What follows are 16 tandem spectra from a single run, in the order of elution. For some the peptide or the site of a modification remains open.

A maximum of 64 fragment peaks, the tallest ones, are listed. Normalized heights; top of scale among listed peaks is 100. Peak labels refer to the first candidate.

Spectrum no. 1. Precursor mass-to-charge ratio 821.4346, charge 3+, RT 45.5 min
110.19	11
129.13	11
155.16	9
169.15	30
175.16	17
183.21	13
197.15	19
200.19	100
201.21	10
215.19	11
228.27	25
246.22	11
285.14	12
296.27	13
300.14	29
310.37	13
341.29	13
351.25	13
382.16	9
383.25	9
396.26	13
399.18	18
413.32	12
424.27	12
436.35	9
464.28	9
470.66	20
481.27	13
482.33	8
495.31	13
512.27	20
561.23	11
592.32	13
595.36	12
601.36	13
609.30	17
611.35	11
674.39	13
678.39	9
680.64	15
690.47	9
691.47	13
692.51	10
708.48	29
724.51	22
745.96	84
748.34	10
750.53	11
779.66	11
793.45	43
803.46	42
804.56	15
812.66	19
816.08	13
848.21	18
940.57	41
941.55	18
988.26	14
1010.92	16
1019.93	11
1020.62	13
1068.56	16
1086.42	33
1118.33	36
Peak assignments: 200.19 [a2], 745.96 [y21+++], 940.57 [y9], 1118.33 [y21++], 228.27 [b2 or y2-H2O], 848.21 [y15++], 941.55 [y9 isotope], 175.16 [y1], 1068.56 [y10], 680.64 [y19+++], 601.36 [y6], 481.27 [b5], 341.29 [y3-H2O], 424.27 [b4], 750.53 [b8-H2O], 110.19 [H immonium], 246.22 [y2], 779.66 [y14++], 464.28 [b5-NH3]
Best match: NIPVGSTVHNVEM(ox)KPGK(cam)GGQLAR
Confidence in the match: fair, 70%

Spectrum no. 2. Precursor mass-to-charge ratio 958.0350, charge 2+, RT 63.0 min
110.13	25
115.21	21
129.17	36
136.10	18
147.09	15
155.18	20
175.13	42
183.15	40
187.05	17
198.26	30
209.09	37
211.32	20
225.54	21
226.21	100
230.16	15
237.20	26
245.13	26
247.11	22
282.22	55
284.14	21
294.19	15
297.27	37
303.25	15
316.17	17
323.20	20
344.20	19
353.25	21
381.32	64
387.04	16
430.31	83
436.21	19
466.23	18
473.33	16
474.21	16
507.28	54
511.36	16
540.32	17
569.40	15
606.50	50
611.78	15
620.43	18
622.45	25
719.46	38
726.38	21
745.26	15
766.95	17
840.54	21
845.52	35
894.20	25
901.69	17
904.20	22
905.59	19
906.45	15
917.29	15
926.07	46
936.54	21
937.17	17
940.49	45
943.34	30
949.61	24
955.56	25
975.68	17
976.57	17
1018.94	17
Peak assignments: 226.21 [b2], 430.31 [y4], 507.28 [b5], 606.50 [b6], 719.46 [b7], 209.09 [b2-NH3], 129.17 [y1-H2O], 845.52 [y16++], 198.26 [a2], 955.56 [y9], 840.54 [y8], 726.38 [y7], 323.20 [b3], 436.21 [b4], 316.17 [y3-NH3], 147.09 [y1]
Best match: (+26)-AQPIAVIQIDNPAKPGEK
Confidence in the match: good, 90%

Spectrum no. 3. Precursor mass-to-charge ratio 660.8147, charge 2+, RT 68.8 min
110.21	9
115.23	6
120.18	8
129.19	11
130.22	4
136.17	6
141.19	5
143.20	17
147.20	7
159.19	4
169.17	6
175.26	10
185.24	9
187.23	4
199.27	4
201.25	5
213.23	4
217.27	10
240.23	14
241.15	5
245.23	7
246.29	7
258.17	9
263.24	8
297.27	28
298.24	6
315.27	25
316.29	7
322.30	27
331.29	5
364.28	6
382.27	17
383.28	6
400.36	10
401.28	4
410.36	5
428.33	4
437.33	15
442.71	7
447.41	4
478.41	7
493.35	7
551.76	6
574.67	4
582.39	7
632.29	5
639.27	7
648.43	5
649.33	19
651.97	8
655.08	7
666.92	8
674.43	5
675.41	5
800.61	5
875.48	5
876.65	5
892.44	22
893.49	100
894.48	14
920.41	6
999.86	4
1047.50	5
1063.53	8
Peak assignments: 893.49 [y7], 297.27 [b3-H2O], 322.30 [y2], 315.27 [b3], 649.33 [y5], 437.33 [y3], 240.23 [b2-H2O], 894.48 [y7 isotope], 175.26 [y1], 400.36 [a4], 258.17 [b2], 120.18 [F immonium], 1063.53 [y9], 651.97 [p-H2O++], 410.36 [b4-H2O], 632.29 [y5-NH3], 875.48 [y7-H2O], 428.33 [b4], 447.41 [y7++]
Best match: EQGIPFPN(deam)DFR
Confidence in the match: firm, 98%
Formula: C60H85N15O19

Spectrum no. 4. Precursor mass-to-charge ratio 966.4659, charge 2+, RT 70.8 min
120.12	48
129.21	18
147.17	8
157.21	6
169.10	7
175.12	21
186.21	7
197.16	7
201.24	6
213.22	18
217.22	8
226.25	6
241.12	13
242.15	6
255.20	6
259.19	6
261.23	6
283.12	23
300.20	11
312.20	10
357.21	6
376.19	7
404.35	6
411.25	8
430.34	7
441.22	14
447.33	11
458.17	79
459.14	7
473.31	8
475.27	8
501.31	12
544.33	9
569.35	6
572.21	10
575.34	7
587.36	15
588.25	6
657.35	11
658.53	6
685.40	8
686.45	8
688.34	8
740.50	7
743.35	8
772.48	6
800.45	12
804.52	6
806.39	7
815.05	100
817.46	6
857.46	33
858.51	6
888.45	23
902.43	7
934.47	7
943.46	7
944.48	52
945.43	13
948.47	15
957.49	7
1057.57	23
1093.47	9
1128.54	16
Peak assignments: 815.05 [y16++], 458.17 [y4], 944.48 [y10], 120.12 [F immonium], 857.46 [y9], 888.45 [y17++], 1057.57 [y11], 175.12 [y1], 129.21 [a2], 1128.54 [y12], 587.36 [y5], 441.22 [y4-NH3 or b5-NH3], 945.43 [y10 isotope], 800.45 [y8], 743.35 [y7], 430.34 [a5], 957.49 [p-H2O++], 459.14 [y4 isotope], 804.52 [b7], 588.25 [y5 isotope]
Best match: GVFPGQW(diox)ALSGGGVEPGER
Confidence in the match: fair, 75%

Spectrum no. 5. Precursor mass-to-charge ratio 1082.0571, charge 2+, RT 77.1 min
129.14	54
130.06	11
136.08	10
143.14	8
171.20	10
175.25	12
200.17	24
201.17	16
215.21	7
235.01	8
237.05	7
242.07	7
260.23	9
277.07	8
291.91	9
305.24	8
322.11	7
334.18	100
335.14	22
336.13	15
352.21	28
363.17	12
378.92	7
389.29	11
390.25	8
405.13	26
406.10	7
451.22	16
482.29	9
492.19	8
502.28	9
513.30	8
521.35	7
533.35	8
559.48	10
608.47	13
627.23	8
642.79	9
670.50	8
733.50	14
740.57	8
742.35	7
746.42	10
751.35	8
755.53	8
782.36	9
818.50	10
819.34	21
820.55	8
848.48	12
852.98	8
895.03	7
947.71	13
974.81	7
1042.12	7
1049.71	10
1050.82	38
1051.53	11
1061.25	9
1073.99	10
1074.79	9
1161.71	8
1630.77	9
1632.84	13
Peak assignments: 334.18 [b3], 405.13 [b4], 608.47 [y5], 175.25 [y1], 171.20 [b2], 818.50 [y7], 1630.77 [y15], 1161.71 [y10], 305.24 [y2-NH3], 533.35 [b5], 143.14 [a2], 322.11 [y2], 406.10 [b4 isotope]
Best match: GLM(diox)AKPDGSIIETPITANFR
Confidence in the match: tentative, 40%

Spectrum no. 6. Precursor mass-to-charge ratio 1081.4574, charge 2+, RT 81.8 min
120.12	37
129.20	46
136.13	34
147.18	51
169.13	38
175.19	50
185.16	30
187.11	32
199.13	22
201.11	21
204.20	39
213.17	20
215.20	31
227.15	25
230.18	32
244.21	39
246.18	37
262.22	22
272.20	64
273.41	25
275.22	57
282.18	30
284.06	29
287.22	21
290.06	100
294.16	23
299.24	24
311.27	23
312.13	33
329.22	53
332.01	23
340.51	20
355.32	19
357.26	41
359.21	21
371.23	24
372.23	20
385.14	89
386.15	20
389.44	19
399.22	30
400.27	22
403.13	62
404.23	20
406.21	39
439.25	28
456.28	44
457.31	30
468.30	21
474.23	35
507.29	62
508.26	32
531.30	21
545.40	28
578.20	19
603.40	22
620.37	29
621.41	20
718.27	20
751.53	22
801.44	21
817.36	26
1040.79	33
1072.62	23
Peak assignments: 290.06 [b2], 385.14 [b3-H2O], 272.20 [b2-H2O], 507.29 [y5], 403.13 [b3], 275.22 [y3], 147.18 [y1], 456.28 [b4-H2O], 204.20 [y2], 406.21 [y4], 120.12 [F immonium], 474.23 [b4], 620.37 [y6], 751.53 [y7], 603.40 [y6-NH3 or b5-H2O], 262.22 [a2], 404.23 [b3 isotope], 386.15 [b3-H2O isotope]
Best match: EC(cam)IAFGDGMNDAEMLTMAGK selected as M+1
Confidence in the match: firm, 99%
Formula: C88H141N23O32S4

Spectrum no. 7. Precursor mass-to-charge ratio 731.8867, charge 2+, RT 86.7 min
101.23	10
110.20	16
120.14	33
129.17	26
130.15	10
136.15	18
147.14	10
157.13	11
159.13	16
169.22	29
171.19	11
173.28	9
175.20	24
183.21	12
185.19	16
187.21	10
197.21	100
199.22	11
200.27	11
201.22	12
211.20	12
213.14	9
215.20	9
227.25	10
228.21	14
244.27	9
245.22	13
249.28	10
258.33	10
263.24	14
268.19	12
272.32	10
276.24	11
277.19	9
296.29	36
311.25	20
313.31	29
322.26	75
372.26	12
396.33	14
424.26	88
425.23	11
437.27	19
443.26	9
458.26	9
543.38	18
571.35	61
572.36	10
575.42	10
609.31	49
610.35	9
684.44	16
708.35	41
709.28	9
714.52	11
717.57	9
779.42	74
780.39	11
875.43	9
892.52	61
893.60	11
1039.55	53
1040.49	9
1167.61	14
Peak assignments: 197.21 [b2], 424.26 [b4], 322.26 [y2], 779.42 [y7], 571.35 [b5], 892.52 [y8], 1039.55 [y9], 609.31 [y5], 708.35 [y6], 296.29 [b3], 120.14 [F immonium], 169.22 [a2], 175.20 [y1], 437.27 [y3], 543.38 [a5], 684.44 [b6], 1167.61 [y10], 396.33 [a4], 268.19 [a3], 157.13 [y1-H2O], 425.23 [b4 isotope], 780.39 [y7 isotope], 572.36 [b5 isotope], 875.43 [y8-NH3], 610.35 [y5 isotope], 1040.49 [y9 isotope], 709.28 [y6 isotope]
Best match: (+26)-LGVQFLAVGDDFR
Confidence in the match: good, 90%

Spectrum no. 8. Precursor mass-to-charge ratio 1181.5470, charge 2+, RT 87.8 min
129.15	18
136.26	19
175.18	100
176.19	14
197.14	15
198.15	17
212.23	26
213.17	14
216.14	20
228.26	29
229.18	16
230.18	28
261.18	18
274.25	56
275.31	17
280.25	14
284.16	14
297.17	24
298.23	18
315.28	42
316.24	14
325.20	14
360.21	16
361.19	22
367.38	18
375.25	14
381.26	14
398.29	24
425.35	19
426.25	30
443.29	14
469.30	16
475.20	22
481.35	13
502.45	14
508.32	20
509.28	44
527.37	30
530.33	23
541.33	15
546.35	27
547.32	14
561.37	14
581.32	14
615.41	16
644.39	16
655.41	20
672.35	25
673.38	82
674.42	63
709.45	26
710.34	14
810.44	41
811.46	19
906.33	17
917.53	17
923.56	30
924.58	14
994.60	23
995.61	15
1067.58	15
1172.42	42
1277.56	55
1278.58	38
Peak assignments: 175.18 [y1], 1277.56 [y11], 315.28 [b3], 1172.42 [p-H2O++], 810.44 [y7], 1278.58 [y11 isotope], 527.37 [b5-NH3], 923.56 [y8], 426.25 [b4-NH3], 546.35 [y5], 709.45 [y6], 297.17 [b3-H2O], 994.60 [y9], 475.20 [y4], 361.19 [y3], 216.14 [b2], 136.26 [Y immonium], 811.46 [y7 isotope], 425.35 [b4-H2O], 198.15 [b2-H2O], 995.61 [y9 isotope], 1067.58 [b9-NH3], 924.58 [y8 isotope], 710.34 [y6 isotope], 443.29 [b4]
Best match: QSVQTYFDDPWALTYANADR selected as M+1
Confidence in the match: good, 90%
Formula: C106H149N27O35

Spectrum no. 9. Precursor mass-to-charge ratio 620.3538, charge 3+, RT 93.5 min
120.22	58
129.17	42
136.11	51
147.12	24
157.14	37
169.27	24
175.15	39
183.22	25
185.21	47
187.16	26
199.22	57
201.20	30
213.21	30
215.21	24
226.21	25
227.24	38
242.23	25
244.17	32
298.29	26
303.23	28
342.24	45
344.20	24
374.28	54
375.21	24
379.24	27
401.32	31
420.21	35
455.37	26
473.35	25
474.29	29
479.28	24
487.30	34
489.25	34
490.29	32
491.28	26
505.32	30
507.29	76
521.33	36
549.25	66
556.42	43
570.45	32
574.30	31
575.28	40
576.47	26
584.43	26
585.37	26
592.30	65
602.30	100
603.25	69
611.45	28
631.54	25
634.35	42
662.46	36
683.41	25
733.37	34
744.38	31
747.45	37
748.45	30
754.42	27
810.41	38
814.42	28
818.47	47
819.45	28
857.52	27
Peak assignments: 199.22 [a2], 374.28 [y3], 818.47 [y7], 342.24 [b3], 556.42 [b12++], 634.35 [y5], 175.15 [y1], 227.24 [b2], 747.45 [y6], 157.14 [y1-H2O], 487.30 [y4], 819.45 [y7 isotope], 303.23 [y2], 814.42 [b9], 379.24 [b8++], 585.37 [a6], 455.37 [b4 or b10-H2O++]
Best match: ILDIGTGSGLLALM(ox)LAQR selected as M+1
Confidence in the match: firm, 99%
Formula: C81H144N22O25S

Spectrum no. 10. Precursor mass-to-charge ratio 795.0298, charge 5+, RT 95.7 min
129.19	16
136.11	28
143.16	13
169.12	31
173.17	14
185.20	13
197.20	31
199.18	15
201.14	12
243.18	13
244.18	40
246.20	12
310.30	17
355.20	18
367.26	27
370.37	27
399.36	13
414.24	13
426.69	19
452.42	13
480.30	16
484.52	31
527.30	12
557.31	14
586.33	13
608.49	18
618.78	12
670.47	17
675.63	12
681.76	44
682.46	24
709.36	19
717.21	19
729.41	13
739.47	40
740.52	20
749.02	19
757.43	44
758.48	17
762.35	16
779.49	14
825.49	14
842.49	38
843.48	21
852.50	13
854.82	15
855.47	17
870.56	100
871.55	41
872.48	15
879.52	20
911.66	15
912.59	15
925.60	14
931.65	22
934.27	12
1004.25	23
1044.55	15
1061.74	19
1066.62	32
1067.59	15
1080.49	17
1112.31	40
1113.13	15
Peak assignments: 870.56 [b8], 757.43 [b7], 871.55 [b8 isotope], 739.47 [b15++ or b7-H2O], 244.18 [y2], 1112.31 [y21++], 842.49 [a8], 1066.62 [b10], 484.52 [b9++], 1004.25 [y19++], 879.52 [y9], 1061.74 [y20++], 749.02 [y14++], 709.36 [y7], 355.20 [y7++], 608.49 [y6], 670.47 [b6], 758.48 [b7 isotope], 1067.59 [b10 isotope], 911.66 [y17++], 557.31 [b5], 729.41 [a7], 852.50 [b8-H2O], 675.63 [b13++ or y13++], 618.78 [b12++]
Best match: RVTEALSIPVIGIGAGNVTDGQILVM(ox)HDAFGITGGHIPK selected as M+1
Confidence in the match: good, 95%
Formula: C176H289N49O53S

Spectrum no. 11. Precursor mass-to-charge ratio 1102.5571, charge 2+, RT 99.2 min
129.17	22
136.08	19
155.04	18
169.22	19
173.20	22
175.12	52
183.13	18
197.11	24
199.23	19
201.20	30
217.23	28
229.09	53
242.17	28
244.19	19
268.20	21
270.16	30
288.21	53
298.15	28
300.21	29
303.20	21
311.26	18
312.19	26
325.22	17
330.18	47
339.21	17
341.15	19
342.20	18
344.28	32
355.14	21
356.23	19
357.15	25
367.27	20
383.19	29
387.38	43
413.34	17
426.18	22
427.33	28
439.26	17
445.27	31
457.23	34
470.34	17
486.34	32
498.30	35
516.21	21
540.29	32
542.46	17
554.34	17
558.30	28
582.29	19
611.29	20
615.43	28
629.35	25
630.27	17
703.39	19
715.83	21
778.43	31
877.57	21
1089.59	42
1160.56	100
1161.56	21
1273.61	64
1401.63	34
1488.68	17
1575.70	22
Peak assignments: 1160.56 [y10], 1273.61 [y11], 288.21 [y2], 229.09 [b2], 175.12 [y1], 387.38 [y3], 1089.59 [y9], 457.23 [b4], 1401.63 [y12], 486.34 [y4], 540.29 [b5-H2O], 778.43 [y6], 270.16 [y2-H2O], 201.20 [a2], 558.30 [b5], 615.43 [y5], 629.35 [b6], 1575.70 [y14], 1161.56 [y10 isotope], 877.57 [y7], 611.29 [b6-H2O], 136.08 [Y immonium], 342.20 [b3], 439.26 [b4-H2O], 1488.68 [y13], 325.22 [b3-NH3]
Best match: LDLDTASSQLAD(-h2o)DVYEVVLR
Confidence in the match: tentative, 45%
Competing matches: LDLDTASSQLADD(-h2o)VYEVVLR [tentative, 45%]
Positional isomers that this scan does not fully resolve.

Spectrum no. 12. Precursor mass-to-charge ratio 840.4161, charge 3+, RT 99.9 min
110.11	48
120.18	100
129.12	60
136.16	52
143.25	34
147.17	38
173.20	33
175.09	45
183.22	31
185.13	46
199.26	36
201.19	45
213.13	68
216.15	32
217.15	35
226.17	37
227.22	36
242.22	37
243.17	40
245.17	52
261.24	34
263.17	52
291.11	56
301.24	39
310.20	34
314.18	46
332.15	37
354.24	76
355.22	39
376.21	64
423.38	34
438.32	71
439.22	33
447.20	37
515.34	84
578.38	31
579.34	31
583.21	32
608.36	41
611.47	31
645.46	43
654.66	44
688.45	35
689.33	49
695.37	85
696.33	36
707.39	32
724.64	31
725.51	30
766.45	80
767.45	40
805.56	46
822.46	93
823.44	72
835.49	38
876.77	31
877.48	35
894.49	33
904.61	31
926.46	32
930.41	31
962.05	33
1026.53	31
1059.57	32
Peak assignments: 120.18 [F immonium], 695.37 [y7], 766.45 [y8], 438.32 [y4], 376.21 [b3], 129.12 [y1-H2O], 291.11 [y3], 263.17 [b2], 654.66 [b11++ or y13++], 608.36 [y6], 767.45 [y8 isotope], 147.17 [y1], 447.20 [b4], 696.33 [y7 isotope], 894.49 [y9], 578.38 [b5]
Best match: FDLAMLKPFM(ox)PDTTQASGIFSGK selected as M+1
Confidence in the match: tentative, 55%
Competing matches: FDLAM(ox)LKPFMPDTTQASGIFSGK selected as M+1 [tentative, 45%]
Positional isomers that this scan does not fully resolve.

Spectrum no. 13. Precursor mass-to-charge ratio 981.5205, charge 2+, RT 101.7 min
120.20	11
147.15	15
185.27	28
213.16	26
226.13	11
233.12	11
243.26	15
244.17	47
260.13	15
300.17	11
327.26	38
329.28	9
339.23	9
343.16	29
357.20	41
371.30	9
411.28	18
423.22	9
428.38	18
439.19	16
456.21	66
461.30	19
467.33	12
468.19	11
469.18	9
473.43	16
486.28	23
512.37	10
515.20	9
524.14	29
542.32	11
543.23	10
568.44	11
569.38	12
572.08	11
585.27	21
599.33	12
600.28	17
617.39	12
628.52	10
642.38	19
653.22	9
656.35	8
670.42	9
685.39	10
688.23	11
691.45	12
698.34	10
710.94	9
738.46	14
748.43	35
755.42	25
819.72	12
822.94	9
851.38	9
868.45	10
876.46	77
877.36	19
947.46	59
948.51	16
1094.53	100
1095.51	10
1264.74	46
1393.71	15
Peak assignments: 1094.53 [y10], 876.46 [y8], 456.21 [b4], 947.46 [y9], 1264.74 [y12], 327.26 [b3], 748.43 [y6], 185.27 [a2], 213.16 [b2], 755.42 [b7], 877.36 [y8 isotope], 948.51 [y9 isotope], 473.43 [y4], 439.19 [b4-NH3], 260.13 [y2], 243.26 [y2-NH3], 1393.71 [y13], 147.15 [y1], 738.46 [b7-NH3], 569.38 [b5], 691.45 [y5], 120.20 [F immonium], 868.45 [b8], 1095.51 [y10 isotope], 698.34 [b6], 670.42 [a6], 851.38 [b8-NH3]
Best match: IVNELEGIFAGAGW(diox)NVIK
Confidence in the match: good, 90%
Formula: C90H140N22O27

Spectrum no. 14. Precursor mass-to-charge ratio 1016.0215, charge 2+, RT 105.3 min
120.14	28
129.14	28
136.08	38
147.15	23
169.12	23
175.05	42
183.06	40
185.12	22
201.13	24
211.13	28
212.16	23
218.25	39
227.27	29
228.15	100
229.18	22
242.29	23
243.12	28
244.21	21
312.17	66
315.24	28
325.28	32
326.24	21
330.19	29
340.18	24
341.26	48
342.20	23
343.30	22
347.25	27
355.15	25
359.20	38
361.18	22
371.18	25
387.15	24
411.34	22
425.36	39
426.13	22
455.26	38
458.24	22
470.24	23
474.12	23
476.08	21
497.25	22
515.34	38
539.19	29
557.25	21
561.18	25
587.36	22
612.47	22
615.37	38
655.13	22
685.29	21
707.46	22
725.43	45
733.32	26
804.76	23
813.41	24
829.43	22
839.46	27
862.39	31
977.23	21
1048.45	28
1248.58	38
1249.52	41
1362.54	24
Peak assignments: 228.15 [b2], 341.26 [b3], 175.05 [y1], 1248.58 [y11], 862.39 [y7], 539.19 [b5-H2O], 211.13 [b2-NH3], 1048.45 [y9], 470.24 [b4], 474.12 [y4], 361.18 [y3], 557.25 [b5]
Best match: VQLESLIAEADVW(diox)AIGER
Confidence in the match: tentative, 60%
Competing matches: VQLESLLAEADVW(diox)AIGER [speculative, 25%]
These differ only by I and L, which have the same mass.

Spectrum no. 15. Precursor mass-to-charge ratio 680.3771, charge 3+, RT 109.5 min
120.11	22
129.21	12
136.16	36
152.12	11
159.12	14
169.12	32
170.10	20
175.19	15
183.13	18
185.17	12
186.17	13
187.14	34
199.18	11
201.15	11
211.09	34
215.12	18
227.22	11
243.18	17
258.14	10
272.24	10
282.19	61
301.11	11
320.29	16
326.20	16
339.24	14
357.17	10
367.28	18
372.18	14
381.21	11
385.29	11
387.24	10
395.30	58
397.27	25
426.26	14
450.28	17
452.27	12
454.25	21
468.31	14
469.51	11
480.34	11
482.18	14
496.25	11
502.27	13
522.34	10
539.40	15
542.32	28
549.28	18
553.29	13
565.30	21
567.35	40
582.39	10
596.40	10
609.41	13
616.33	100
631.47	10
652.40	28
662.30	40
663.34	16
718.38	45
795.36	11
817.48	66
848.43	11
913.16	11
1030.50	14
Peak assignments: 817.48 [y7], 282.19 [b3], 395.30 [b4], 718.38 [y6], 169.12 [b2], 652.40 [b13-H2O++], 542.32 [b5], 120.11 [F immonium], 367.28 [a4], 175.19 [y1], 1030.50 [y9], 553.29 [b11-H2O++], 502.27 [y4], 496.25 [b10-H2O++], 631.47 [y5], 387.24 [y3]
Best match: (+26)-AALLFPLADANVVSEDVLR
Confidence in the match: good, 90%

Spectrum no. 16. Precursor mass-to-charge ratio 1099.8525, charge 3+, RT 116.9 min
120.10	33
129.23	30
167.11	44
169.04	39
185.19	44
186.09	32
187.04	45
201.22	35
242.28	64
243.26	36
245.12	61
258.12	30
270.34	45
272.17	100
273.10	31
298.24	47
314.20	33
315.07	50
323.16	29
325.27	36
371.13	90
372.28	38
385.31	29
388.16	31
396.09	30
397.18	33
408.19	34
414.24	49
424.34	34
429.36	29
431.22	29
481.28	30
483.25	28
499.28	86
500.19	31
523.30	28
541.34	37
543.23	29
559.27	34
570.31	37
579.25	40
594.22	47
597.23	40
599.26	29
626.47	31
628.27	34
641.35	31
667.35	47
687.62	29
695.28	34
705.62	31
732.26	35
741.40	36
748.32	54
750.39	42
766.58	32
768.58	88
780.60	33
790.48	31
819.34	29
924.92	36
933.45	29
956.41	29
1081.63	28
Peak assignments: 748.32 [y8], 597.23 [b6], 933.45 [y10], 385.31 [b8++], 819.34 [y9], 483.25 [b5-NH3]
Best match: (carb)-AAGEQPATPQVTAEDASASLAELLNAGLGGSDNE
Confidence in the match: tentative, 40%

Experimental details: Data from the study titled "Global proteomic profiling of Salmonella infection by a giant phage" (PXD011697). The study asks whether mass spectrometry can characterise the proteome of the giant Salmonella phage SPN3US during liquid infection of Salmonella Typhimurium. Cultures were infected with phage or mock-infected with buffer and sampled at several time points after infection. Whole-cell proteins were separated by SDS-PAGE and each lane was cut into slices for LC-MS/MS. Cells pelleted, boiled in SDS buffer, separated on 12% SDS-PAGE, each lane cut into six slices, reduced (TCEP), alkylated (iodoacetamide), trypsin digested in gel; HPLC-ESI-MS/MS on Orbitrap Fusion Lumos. The sample: organism: Salmonella enterica serovar Typhimurium; material: cells; medium: M9CA medium with glucose. The protein sample was treated with trypsin for digestion. Which instrument? Orbitrap Fusion Lumos. MS2 resolution: low (0.5 m/z tolerance).